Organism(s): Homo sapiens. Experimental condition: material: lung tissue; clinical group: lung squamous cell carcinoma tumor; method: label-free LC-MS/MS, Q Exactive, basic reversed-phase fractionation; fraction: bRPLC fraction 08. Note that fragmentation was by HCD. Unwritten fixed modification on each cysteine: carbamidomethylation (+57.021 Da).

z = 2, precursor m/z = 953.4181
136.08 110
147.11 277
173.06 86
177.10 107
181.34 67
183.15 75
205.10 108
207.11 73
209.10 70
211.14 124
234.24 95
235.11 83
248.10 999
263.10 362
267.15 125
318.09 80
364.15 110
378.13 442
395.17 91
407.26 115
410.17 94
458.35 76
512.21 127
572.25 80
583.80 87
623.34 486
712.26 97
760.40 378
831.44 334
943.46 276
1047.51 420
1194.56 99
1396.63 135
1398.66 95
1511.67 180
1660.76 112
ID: [Carbamyl]-GFFDDSFSEAHSEFLK - secure, 99%
PTMs: carbamylation on the N-terminus; Theoretical neutral mass: 1904.8217 Da; Species: Homo sapiens; Precursor neutral mass: 1904.822 Da; Residues the ladder does not order: G1-F2, D5-S6, S8-E9, S12-E13, F14-L15
Identified fragments: 147.11 y1, 407.26 y3, 623.34 y5, 760.40 y6, 831.44 y7, 1047.51 y9, 1396.63 y12, 1511.67 y13, 248.10 b2, 395.17 b3, 712.26 b6, 943.46 y8-NH3, 207.11 internal SF-CO, 209.10 internal AH, 235.11 internal SF, 263.10 internal FD, 318.09 internal DDS, 364.15 internal FSE, 378.13 internal FDD, 410.17 internal FFD